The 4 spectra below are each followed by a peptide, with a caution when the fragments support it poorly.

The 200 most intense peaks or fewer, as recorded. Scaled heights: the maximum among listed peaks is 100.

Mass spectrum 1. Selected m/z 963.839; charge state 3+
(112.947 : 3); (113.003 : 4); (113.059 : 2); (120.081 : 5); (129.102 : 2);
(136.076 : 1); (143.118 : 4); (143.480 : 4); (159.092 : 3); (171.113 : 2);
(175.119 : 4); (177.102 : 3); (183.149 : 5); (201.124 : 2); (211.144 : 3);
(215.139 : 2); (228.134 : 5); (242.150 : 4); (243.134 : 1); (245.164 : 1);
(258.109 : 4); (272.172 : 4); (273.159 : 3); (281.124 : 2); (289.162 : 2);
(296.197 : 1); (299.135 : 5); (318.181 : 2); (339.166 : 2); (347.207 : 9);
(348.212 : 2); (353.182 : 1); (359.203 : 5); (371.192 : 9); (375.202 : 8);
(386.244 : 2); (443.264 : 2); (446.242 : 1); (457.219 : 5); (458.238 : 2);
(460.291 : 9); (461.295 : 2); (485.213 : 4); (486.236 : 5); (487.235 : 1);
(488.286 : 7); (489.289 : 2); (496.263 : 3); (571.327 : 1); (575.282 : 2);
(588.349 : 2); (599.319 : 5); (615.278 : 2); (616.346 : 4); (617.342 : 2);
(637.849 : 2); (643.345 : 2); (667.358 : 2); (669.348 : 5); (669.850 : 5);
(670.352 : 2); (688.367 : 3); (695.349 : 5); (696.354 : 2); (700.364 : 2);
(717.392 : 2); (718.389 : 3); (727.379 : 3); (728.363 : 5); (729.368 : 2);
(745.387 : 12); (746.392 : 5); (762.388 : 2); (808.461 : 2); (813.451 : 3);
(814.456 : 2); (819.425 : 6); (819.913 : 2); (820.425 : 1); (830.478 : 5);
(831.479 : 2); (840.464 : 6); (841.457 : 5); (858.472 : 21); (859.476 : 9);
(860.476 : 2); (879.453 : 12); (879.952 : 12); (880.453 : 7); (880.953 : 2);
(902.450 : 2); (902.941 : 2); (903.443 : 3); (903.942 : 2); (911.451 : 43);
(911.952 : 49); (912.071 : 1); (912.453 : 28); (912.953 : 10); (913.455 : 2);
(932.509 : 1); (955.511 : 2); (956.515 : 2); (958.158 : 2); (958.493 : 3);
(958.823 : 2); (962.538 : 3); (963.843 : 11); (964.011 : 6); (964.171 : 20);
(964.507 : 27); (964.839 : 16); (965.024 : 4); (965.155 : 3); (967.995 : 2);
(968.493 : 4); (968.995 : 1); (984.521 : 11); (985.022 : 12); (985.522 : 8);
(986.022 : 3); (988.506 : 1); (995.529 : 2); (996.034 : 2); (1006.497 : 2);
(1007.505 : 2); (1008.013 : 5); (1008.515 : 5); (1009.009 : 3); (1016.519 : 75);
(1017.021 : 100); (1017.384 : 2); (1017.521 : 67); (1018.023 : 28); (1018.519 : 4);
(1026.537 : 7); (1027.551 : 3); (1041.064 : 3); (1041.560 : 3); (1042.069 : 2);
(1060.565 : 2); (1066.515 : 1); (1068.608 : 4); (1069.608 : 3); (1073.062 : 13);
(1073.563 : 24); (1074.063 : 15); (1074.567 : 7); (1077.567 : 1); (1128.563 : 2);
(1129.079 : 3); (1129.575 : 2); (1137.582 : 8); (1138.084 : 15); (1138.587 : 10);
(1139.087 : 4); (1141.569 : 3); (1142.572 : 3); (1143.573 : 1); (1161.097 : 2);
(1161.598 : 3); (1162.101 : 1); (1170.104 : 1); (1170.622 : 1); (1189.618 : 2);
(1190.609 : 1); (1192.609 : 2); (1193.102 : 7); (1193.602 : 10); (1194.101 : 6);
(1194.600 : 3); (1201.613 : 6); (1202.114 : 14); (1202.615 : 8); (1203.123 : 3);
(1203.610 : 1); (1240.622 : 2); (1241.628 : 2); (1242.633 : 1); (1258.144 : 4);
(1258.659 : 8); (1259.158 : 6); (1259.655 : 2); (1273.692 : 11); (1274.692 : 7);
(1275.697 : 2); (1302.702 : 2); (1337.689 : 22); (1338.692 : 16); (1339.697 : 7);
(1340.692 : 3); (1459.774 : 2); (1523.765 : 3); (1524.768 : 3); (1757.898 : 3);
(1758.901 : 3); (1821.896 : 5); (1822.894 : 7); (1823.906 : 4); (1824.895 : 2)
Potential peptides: no peptide assigned

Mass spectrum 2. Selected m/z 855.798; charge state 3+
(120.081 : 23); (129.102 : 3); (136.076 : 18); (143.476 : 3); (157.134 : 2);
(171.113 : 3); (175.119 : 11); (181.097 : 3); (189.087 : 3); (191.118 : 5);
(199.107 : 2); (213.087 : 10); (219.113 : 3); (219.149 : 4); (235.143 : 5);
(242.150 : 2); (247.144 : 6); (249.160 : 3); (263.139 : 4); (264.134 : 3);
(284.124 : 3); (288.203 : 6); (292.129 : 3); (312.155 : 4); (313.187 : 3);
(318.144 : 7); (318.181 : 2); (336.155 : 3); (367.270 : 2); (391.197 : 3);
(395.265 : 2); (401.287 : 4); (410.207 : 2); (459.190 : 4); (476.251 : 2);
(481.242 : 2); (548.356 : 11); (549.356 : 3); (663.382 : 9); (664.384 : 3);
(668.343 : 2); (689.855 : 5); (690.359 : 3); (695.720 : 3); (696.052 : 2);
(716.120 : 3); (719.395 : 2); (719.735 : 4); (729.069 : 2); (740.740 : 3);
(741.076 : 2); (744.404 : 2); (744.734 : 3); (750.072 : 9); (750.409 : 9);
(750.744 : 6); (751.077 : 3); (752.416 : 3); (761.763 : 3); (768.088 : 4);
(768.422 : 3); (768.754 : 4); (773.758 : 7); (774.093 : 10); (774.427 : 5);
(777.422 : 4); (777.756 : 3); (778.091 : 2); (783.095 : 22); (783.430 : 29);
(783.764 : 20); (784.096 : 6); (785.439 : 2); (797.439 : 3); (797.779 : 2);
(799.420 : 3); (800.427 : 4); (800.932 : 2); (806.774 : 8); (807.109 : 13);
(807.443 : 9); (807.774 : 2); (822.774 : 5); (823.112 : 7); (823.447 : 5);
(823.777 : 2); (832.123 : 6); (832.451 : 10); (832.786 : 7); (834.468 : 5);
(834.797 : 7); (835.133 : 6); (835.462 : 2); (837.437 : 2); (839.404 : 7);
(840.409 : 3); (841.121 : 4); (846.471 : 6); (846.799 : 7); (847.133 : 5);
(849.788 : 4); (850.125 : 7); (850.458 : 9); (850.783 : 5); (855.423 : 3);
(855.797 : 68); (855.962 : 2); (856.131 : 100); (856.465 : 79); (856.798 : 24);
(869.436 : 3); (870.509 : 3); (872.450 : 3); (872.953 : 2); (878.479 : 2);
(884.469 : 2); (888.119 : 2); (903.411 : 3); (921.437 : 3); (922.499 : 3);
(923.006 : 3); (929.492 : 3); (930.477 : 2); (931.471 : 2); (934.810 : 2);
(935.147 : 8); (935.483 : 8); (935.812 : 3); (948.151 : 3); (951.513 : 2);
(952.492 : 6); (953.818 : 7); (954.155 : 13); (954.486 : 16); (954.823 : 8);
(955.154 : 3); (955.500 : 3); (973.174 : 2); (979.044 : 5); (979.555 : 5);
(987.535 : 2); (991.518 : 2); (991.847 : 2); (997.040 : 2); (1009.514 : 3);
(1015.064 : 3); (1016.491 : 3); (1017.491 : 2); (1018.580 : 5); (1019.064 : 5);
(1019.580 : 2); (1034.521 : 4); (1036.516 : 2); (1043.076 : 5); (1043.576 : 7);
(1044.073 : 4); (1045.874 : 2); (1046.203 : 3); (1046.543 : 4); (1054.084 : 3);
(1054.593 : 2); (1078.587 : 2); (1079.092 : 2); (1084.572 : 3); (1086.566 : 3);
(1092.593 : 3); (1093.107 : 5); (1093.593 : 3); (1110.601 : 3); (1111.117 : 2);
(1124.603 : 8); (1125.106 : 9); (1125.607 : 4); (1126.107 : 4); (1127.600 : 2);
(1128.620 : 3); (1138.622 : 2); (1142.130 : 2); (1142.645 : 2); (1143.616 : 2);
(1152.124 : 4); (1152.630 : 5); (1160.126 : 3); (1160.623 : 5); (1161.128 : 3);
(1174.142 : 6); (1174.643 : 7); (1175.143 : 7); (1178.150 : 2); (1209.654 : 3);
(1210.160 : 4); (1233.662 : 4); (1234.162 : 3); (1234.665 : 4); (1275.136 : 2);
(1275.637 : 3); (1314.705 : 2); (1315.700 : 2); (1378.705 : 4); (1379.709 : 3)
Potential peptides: {"GAAWGIAGLVKGYGISALSEFDIIR selected as M+1": 0.45}
Annotation:
175.119 → y1
288.203 → y2
401.287 → y3
663.382 → y5
951.513 → b20^2+
1174.142 → y22-H2O^2+
1209.654 → y23-H2O^2+
834.468 → b18-H2O^2+
849.788 → prec-NH3^3+
120.081 → imm(F)
136.076 → imm(Y)
664.384 → y5 isotope
850.125 → prec-NH3^3+ isotope
850.458 → prec-NH3^3+ 2nd isotope
1174.643 → y22-H2O^2+ isotope
1175.143 → y22-H2O^2+ 2nd isotope
1210.160 → y23-H2O^2+ isotope

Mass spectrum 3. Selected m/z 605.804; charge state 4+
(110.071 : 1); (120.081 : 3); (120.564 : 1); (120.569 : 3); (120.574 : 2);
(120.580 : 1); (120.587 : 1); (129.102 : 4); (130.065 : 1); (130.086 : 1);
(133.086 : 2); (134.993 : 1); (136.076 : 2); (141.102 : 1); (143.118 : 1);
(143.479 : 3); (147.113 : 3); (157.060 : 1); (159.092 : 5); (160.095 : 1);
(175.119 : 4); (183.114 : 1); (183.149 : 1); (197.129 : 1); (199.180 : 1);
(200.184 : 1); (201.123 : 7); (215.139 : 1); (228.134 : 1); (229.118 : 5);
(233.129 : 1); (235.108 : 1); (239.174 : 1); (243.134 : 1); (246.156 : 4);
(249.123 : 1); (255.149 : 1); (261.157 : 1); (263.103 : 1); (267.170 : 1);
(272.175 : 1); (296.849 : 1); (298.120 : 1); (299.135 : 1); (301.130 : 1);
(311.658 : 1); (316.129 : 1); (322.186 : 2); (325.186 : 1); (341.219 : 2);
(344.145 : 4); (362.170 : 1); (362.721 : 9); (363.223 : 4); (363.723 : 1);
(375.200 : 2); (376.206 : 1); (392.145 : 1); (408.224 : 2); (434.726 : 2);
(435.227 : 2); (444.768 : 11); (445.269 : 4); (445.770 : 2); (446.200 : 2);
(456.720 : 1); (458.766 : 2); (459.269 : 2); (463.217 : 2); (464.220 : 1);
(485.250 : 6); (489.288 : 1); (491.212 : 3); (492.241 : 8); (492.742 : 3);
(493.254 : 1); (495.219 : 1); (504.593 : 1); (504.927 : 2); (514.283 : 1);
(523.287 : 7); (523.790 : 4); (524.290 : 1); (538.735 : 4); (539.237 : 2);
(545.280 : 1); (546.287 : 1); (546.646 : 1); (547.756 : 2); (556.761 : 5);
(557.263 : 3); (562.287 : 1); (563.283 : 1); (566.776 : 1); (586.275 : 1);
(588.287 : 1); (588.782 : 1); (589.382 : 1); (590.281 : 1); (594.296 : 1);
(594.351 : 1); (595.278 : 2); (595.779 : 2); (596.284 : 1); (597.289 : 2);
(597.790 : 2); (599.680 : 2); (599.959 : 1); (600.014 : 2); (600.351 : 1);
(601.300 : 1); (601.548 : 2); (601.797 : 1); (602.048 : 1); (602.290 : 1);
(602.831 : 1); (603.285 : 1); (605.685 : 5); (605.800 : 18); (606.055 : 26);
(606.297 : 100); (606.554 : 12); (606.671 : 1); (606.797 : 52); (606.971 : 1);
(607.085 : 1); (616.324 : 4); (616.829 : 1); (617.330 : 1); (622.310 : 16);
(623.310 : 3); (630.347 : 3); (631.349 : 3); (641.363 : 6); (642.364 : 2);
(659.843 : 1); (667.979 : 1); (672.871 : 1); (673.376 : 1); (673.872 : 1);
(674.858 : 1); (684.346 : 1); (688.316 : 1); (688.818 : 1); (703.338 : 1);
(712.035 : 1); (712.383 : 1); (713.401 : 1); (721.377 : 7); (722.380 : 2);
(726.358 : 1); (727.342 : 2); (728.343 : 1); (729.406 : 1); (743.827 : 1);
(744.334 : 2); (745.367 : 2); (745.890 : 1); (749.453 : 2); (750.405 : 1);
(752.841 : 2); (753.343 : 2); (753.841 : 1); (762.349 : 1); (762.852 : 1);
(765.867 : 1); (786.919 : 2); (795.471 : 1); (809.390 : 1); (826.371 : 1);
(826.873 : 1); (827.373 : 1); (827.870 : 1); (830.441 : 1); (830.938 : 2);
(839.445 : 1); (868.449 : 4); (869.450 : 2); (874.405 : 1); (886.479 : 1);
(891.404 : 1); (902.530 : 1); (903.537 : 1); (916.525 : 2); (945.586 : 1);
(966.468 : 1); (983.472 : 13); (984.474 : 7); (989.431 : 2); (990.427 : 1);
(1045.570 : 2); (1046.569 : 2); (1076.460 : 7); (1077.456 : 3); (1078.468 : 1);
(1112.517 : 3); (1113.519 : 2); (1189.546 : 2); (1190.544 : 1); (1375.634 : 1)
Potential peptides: no peptide assigned

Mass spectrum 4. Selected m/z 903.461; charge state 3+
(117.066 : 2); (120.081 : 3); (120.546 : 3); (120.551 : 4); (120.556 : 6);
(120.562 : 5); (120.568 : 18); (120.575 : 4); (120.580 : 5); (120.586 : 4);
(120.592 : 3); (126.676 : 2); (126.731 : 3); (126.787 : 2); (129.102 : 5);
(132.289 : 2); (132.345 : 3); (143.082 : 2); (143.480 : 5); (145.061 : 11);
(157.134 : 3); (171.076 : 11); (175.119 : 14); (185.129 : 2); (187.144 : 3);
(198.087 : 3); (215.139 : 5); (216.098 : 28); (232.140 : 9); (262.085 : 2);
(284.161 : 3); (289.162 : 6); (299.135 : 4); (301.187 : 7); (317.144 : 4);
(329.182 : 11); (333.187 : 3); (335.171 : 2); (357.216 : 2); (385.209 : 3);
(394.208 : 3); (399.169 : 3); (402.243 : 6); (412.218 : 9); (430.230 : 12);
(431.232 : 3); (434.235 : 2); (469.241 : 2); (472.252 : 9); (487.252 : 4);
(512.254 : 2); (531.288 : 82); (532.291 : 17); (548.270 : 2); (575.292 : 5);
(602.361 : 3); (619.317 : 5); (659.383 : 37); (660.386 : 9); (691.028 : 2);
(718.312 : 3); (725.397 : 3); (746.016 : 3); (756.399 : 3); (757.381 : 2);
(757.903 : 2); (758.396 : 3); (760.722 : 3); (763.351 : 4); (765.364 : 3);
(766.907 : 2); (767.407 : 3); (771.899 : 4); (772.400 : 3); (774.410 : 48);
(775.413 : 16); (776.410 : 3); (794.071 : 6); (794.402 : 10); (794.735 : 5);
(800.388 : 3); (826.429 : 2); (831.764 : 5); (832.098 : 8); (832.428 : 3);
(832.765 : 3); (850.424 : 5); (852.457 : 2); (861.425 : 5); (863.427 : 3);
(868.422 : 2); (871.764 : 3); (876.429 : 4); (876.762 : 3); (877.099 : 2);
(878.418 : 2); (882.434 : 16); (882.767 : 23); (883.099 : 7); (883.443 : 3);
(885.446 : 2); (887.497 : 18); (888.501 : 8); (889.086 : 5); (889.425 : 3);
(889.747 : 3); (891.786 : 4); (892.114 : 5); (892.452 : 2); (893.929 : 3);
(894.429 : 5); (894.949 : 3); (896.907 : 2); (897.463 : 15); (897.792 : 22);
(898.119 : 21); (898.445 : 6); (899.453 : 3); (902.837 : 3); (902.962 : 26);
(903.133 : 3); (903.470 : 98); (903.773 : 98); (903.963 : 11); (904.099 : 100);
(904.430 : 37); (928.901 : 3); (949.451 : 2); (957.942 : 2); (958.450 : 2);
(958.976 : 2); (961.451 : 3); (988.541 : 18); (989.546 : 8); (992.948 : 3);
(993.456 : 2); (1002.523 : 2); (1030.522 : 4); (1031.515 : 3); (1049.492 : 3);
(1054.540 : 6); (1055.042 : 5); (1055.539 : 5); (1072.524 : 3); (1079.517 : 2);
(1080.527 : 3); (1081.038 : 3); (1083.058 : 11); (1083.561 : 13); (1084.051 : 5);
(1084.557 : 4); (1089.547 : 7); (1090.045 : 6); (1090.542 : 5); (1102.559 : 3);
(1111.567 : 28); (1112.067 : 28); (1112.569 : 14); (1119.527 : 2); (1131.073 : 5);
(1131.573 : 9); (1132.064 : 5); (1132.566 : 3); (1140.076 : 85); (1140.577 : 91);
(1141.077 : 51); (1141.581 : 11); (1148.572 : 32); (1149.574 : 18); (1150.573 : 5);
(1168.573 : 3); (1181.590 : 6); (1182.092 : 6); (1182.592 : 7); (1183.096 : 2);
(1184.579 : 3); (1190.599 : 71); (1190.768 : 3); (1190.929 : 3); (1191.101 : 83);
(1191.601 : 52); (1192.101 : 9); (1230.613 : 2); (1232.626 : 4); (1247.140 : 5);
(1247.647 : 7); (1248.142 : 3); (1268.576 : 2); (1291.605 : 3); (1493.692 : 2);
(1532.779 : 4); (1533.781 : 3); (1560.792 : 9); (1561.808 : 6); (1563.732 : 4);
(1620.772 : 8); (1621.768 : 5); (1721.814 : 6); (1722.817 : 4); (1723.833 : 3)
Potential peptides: {"GSAITGPVGKEC[Carbamidomethyl]AD[Dehydrated]LWPRVASNSGVVV": 0.10, "GSAITGPVGKE[Dehydrated]C[Carbamidomethyl]ADLWPRVASNSGVVV": 0.10, "GSAITGPVGKEC[Carbamidomethyl]ADLWPRVASNS[Dehydrated]GVVV": 0.05, "GSAITGPVGKEC[Carbamidomethyl]ADLWPRVAS[Dehydrated]NSGVVV": 0.05}
Annotation (top candidate):
1111.567 → y21^2+
1140.076 → y22^2+
1190.599 → y23^2+
1247.140 → y24^2+
831.764 → y24^3+
145.061 → b2
216.098 → b3
329.182 → b4
430.230 → b5
487.252 → b6
1721.814 → b17
861.425 → b17^2+
1168.573 → b23^2+
767.407 → y15-H2O^2+
1054.540 → y20-NH3^2+
1102.559 → y21-H2O^2+
1131.073 → y22-H2O^2+
1131.573 → y22-NH3^2+
1181.590 → y23-H2O^2+
198.087 → b3-H2O
412.218 → b5-H2O
469.241 → b6-H2O
117.066 → a2
301.187 → a4
897.463 → prec-H2O^3+
903.470 → prec^3+
431.232 → b5 isotope
832.098 → y24^3+ isotope
832.428 → y24^3+ 2nd isotope
832.765 → y24^3+ 3rd isotope
897.792 → prec-H2O^3+ isotope
898.119 → prec-H2O^3+ 2nd isotope
898.445 → prec-H2O^3+ 3rd isotope
1055.042 → y20-NH3^2+ isotope
1055.539 → y20-NH3^2+ 2nd isotope
1112.067 → y21^2+ isotope
1112.569 → y21^2+ 2nd isotope
1132.064 → y22-NH3^2+ isotope
1132.566 → y22-NH3^2+ 2nd isotope
1140.577 → y22^2+ isotope
1141.077 → y22^2+ 2nd isotope
1141.581 → y22^2+ 3rd isotope
1182.092 → y23-H2O^2+ isotope
1182.592 → y23-H2O^2+ 2nd isotope
1183.096 → y23-H2O^2+ 3rd isotope
1191.101 → y23^2+ isotope
1191.601 → y23^2+ 2nd isotope
1192.101 → y23^2+ 3rd isotope
1247.647 → y24^2+ isotope
1248.142 → y24^2+ 2nd isotope
1722.817 → b17 isotope
1723.833 → b17 2nd isotope

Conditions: The protease used was trypsin. The data come from Orbitrap Ascend.